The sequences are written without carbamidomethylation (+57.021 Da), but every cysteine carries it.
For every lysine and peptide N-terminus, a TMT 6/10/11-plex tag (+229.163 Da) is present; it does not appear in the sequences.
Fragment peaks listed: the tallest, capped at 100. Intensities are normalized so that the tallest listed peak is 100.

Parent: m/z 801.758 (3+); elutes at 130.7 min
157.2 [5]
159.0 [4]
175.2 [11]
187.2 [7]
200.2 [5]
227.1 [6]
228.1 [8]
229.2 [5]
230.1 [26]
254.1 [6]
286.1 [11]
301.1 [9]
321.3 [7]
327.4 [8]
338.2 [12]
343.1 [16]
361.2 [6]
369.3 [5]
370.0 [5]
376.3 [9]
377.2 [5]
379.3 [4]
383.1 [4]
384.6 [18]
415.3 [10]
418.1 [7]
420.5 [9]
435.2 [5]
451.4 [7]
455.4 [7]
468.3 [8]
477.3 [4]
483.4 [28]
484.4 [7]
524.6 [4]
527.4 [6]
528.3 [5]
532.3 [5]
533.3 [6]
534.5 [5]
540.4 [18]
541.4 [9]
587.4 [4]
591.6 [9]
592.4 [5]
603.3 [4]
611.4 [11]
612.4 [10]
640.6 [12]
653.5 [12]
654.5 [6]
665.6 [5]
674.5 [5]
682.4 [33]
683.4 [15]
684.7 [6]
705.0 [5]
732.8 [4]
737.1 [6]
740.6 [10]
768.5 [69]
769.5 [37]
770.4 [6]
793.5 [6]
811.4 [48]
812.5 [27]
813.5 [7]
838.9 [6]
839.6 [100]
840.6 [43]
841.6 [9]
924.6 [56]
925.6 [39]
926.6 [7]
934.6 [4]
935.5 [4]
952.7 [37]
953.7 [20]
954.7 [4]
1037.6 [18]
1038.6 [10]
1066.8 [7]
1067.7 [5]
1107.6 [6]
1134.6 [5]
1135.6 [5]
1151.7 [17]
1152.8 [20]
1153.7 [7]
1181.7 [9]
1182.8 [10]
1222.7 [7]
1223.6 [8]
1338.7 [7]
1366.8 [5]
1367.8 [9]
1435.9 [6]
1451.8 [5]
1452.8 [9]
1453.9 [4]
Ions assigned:
y1-H2O+ 157.2
y1+ 175.2
y2-NH3+ 321.3
b1+ 327.4
y2+ 338.2
b7++ 420.5
y3+ 451.4
a3+ 455.4
b3+ 483.4
b3+ isotope 484.4
b4+ 540.4
b4+ isotope 541.4
b10++ 591.6
y4+ 611.4
b5+ 653.5
b5+ isotope 654.5
y5+ 682.4
y5+ isotope 683.4
b13++ 740.6
b6+ 768.5
b6+ isotope 769.5
y6-H2O+ 793.5
y6+ 811.4
y6+ isotope 812.5
b7+ 839.6
b7+ isotope 840.6
y7+ 924.6
y7+ isotope 925.6
b8+ 952.7
b8+ isotope 953.7
y8+ 1037.6
y8+ isotope 1038.6
b9+ 1066.8
b9+ isotope 1067.7
y9-NH3+ 1134.6
y9+ 1151.7
b10+ 1181.7
y10+ 1222.7
b12+ 1366.8
y12+ 1451.8
Candidates:
#1 PGVGLDAINDANLLEACIYR, 0.99
Mods: only the fixed ones
Molecular formula: C102[13C]4H172N27[15N]O33S
Calculated monoisotopic mass: 2402.2467 Da
Share of listed intensity explained: 65%
Observed mass: 2402.252 Da
Order not shown by the fragments: G2-V3

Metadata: Sample origin: Homo sapiens. Peptides were produced with trypsin as the protease. Spectra from Orbitrap Fusion, fragmentation method HCD. Fragment tolerance: 0.5 m/z.